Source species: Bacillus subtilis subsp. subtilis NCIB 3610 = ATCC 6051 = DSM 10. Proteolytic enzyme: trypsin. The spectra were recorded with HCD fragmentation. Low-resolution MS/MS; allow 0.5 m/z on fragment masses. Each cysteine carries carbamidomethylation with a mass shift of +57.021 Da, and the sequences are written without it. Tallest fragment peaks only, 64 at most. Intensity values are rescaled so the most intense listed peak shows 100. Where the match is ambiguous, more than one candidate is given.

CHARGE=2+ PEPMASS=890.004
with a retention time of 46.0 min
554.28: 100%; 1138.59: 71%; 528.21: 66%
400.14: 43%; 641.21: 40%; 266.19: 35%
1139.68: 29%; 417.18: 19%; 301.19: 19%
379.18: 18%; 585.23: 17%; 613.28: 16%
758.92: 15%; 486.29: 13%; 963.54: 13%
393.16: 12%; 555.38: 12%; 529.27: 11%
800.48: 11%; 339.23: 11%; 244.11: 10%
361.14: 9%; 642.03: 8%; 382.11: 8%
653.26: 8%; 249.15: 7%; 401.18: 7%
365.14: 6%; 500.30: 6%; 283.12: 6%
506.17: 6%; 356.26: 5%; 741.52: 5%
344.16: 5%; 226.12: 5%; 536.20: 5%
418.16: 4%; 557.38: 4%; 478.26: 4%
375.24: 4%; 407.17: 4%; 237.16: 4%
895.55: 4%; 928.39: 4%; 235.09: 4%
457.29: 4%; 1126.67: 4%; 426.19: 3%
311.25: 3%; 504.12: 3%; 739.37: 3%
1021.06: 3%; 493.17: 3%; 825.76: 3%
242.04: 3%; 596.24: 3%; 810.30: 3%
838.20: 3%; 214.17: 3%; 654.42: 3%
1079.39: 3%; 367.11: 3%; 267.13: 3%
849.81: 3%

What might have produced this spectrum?
YVHQIPLQFVPGVGPK [very strong, 98%]

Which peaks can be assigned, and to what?
554.28 = y6, 1138.59 = y11, 528.21 = b4, 400.14 = b3 or y4, 641.21 = b5, 1139.68 = y11 isotope, 301.19 = y3, 613.28 = a5, 758.92 = y14++, 555.38 = y6 isotope, 529.27 = b4 isotope, 800.48 = y8, 244.11 = y2, 642.03 = b5 isotope, 382.11 = b3-H2O, 653.26 = y7, 500.30 = a4, 283.12 = y3-H2O, 226.12 = y2-H2O, 536.20 = y6-H2O, 928.39 = y9, 235.09 = a2, 457.29 = y5, 1126.67 = b9, 654.42 = y7 isotope

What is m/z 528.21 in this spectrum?
The peak at m/z 528.21 belongs to b4, i.e. the first 4 residues (YVHQ), charge 1+.

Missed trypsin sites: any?
Zero.

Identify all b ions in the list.
b4, b5 and b9.

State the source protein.
Uncharacterized protein YqxK (yqxK, P38423), residues 313 to 328.